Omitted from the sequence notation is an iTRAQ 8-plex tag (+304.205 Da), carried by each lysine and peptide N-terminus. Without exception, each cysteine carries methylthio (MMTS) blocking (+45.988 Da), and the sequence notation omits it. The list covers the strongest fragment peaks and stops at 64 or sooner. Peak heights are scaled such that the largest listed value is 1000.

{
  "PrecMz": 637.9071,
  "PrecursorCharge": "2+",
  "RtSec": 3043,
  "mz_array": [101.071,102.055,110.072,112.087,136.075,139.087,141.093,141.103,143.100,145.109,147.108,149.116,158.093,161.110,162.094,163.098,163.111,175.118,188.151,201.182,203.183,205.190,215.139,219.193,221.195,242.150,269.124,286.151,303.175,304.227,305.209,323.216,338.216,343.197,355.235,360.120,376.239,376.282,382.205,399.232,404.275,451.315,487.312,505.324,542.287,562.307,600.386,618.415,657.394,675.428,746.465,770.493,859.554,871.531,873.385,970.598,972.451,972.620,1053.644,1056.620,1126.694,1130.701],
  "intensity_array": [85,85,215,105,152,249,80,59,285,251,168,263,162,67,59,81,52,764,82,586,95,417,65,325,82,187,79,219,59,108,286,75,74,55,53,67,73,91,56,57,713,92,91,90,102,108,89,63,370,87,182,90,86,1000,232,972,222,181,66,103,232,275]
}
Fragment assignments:
175.118  y1
303.175  y2
600.386  y5
657.394  y6
770.493  y7
871.531  y8
404.275  b1
505.324  b2
618.415  b3
675.428  b4
746.465  b5
859.554  b6
972.620  b7
158.093  y1-NH3
286.151  y2-NH3
399.232  y3-NH3
487.312  b2-H2O
376.282  a1
242.150  LGA internal
343.197  TLGA internal
101.071  immonium Q
112.087  immonium R-NH3
305.209  cleaved tag
Candidate peptides:
#1 VTLGAILQR - 75%

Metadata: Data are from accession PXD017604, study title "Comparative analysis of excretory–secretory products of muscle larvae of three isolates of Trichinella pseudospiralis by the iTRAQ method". The sample was taken from Trichinella pseudospiralis. Proteins were subjected to digestion with trypsin. Data were collected on Q Exactive.